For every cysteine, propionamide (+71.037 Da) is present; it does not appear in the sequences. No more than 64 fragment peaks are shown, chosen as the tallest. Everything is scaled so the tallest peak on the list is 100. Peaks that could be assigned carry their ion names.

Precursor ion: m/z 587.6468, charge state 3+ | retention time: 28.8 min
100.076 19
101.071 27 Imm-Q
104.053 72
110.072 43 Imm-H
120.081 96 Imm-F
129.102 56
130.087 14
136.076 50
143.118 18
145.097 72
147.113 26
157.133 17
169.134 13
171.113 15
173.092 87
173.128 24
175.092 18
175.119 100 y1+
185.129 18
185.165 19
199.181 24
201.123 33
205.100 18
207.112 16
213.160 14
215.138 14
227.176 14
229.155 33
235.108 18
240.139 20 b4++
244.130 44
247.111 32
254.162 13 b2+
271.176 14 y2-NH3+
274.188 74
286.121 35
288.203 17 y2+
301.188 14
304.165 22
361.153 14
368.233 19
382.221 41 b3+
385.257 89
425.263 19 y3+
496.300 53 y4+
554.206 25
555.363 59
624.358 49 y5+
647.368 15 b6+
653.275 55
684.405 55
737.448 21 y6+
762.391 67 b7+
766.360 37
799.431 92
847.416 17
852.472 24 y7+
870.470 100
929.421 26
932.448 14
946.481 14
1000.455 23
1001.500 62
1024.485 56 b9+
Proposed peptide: RPQPPADFDLQAHIR
Probability correct: 99%
Formula: C78H121N25O22
Precursor error: +3.8 ppm
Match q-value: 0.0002
Measured neutral mass: 1759.919 Da

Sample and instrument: Cleaved with trypsin. The mass spectrometer was Q Exactive.